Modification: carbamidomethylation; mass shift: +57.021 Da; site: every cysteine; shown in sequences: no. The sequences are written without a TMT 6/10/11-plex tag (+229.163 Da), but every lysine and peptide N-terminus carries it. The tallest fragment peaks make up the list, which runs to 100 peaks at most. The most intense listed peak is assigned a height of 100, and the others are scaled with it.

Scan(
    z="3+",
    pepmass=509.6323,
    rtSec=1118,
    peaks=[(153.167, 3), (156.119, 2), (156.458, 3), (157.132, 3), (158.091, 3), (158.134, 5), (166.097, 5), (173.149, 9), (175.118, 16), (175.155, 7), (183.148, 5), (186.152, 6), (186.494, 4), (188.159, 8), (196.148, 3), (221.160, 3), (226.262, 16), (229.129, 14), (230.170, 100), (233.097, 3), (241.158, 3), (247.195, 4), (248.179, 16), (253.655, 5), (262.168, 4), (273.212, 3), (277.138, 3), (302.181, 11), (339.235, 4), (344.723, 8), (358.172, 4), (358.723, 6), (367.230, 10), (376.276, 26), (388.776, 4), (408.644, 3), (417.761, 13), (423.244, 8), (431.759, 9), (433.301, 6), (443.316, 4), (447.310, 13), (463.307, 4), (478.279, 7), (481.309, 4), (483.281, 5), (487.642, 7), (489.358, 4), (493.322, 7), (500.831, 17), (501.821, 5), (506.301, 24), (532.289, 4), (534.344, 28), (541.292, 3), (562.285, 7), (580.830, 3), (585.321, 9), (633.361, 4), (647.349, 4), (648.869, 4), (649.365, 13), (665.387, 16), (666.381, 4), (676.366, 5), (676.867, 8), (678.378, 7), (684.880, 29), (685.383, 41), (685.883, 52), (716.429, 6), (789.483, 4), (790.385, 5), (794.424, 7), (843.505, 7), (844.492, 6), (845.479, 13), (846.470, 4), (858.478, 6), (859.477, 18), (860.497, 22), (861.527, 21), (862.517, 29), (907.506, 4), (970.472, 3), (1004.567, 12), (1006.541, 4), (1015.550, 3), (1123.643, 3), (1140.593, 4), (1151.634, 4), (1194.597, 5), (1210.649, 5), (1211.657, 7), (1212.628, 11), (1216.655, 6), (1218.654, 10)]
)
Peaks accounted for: 376.28 -> y1, 447.31 -> y2, 534.34 -> y3, 665.39 -> y4, 794.42 -> y5, 907.51 -> y6, 1004.57 -> y7, 580.83 -> y8(2+), 367.23 -> b1, 262.17 -> b2(2+), 862.52 -> b5, 431.76 -> b5(2+), 1151.63 -> b8, 506.30 -> b2-17, 253.66 -> b2-17(2+), 302.18 -> b3-17(2+), 716.43 -> b4-17, 358.72 -> b4-17(2+), 844.49 -> b5-18, 845.48 -> b5-17, 423.24 -> b5-17(2+), 532.29 -> b7-17(2+), 339.24 -> a1, 230.17 -> cleaved tag
Leading candidate: HRPLEMSAK
Certainty: 0.99
Not ruled out: n/a
Modifications: only the fixed ones
Formula: C61[13C]8H117N17[15N]2O17S
Mass error: -3.5 ppm
Share of listed intensity explained: 38%
Protein: Ribosomal RNA processing protein 36 homolog (RRP36, Q96EU6)
Precursor neutral mass: 1525.875 Da

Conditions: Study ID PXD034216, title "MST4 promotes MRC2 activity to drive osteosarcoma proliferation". The sample comes from Homo sapiens. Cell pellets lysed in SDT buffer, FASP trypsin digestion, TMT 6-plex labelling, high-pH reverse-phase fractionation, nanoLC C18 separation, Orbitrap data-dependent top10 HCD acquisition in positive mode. Sample details: strain: SaOS-2; material: osteosarcoma cells; tmt mix: MST4 overexpression and empty vector control, three replicates each. enzyme=trypsin. How were the spectra acquired? On Orbitrap Fusion, using HCD.